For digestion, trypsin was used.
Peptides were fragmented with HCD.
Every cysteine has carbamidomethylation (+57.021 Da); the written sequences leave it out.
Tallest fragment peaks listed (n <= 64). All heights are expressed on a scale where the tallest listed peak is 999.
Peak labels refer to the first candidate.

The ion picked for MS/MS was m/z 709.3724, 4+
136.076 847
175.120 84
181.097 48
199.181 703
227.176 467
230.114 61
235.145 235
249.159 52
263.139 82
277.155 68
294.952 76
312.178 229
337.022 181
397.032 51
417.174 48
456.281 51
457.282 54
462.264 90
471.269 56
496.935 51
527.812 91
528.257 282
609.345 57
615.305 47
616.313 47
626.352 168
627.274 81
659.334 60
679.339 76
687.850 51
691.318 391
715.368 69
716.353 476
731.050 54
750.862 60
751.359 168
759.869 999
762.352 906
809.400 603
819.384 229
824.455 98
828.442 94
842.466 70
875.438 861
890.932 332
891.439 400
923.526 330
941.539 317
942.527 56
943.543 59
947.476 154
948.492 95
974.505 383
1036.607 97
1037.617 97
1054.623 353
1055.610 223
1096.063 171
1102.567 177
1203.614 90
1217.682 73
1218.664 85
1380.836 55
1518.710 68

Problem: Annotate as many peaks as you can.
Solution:
175.12	y1 +R
312.18	y2 +H
528.26	y4 +SE
691.32	y5 +Y
762.35	y6 +A
875.44	y7 +I
974.51	y8 +V
1102.57	y9 +Q
1203.61	y10 +T
659.33	y11^2 +N
687.85	y12^2 +G
716.35	y13^2 +G
1518.71	y14 +S
759.87	y14^2
809.40	y15^2 +V
890.93	y16^2 +Y
947.48	y17^2 +L
1096.06	y20^2 +PTV
731.05	y20^3
227.18	b2 +LI
456.28	b5 +TGA
842.47	b9
941.54	b10 +V
1054.62	b11 +L
1217.68	b12 +Y
679.34	y12-17^2
750.86	y14-18^2
751.36	y14-17^2
626.35	b7-18
824.46	b9-18
923.53	b10-18
1036.61	b11-18
199.18	a2
230.11	int(TQ)
235.15	int(YV-28)
249.16	int(LY-28)
263.14	int(YV)
277.16	int(LY)
136.08	imm Y
891.44	y16^2 isotope
1037.62	b11-18 isotope

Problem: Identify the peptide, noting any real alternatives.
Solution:
- LITGATSPTVLYVSGGNTQVIAYSEHR (near certain)

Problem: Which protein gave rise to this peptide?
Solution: tRNA N6-adenosine threonylcarbamoyltransferase (OSGEP, Q9NPF4), residues 119 to 145.